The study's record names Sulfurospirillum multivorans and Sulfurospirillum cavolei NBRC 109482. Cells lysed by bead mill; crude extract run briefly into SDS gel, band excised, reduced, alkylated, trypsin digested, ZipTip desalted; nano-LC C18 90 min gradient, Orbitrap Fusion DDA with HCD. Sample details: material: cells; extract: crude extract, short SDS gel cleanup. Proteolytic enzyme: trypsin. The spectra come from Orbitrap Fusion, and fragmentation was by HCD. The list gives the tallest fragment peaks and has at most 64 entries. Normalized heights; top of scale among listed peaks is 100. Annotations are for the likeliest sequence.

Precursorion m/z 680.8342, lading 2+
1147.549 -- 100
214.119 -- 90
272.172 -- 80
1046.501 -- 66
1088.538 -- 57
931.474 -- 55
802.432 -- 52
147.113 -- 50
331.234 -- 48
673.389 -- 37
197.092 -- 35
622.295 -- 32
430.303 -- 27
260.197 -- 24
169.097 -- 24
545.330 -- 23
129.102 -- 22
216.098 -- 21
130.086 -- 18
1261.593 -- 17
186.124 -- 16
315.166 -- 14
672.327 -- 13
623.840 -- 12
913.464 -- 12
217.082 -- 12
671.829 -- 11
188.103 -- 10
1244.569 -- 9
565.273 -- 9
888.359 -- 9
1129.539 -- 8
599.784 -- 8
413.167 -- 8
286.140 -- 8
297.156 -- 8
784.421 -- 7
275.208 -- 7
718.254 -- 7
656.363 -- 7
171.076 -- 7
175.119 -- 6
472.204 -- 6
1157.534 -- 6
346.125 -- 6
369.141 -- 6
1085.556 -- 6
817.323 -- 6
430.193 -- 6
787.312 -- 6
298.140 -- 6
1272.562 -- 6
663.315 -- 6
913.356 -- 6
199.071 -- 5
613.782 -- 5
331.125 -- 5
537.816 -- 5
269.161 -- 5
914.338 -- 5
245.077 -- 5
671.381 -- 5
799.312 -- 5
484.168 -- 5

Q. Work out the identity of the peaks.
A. y10 = 1147.549, b2 = 214.119, y9 = 1046.501, y8 = 931.474, y7 = 802.432, y1 = 147.113, y3 = 331.234, y6 = 673.389, b2-NH3 = 197.092, y11-H2O++ = 622.295, y4 = 430.303, y2 = 260.197, y5 = 545.330, y1-H2O = 129.102, internal NT = 216.098, y1-NH3 = 130.086, y11 = 1261.593, a2 = 186.124, b3 = 315.166, p-NH3++ = 672.327, y8-H2O = 913.464, internal TD = 217.082, p-H2O++ = 671.829, internal NT-CO = 188.103, y11-NH3 = 1244.569, y10-H2O++ = 565.273, y10-H2O = 1129.539, b4-NH3 = 413.167, internal DVA = 286.140, b3-H2O = 297.156, y7-H2O = 784.421, y6-NH3 = 656.363, internal EQDV = 472.204, internal TDE = 346.125, b4 = 430.193, b3-NH3 = 298.140, b8-H2O = 913.356, internal TD-H2O = 199.071, internal NTD = 331.125, b8-NH3 = 914.338, internal DE = 245.077, b7-NH3 = 799.312

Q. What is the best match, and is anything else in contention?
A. VNTDEEQDVAIK [99%]

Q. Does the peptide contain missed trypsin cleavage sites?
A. None.

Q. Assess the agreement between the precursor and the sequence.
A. theoretical_mz=680.8332; error=+1.5 ppm.

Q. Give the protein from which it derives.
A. Thioredoxin (trxA, A0A2D3W6C3, Sulfurospirillum cavolei), residues 56 to 67; it is shared, with other genes numbering 1.

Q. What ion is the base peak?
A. The m/z 1147.549 peak is y10, meaning the last 10 residues (TDEEQDVAIK), charge 1+.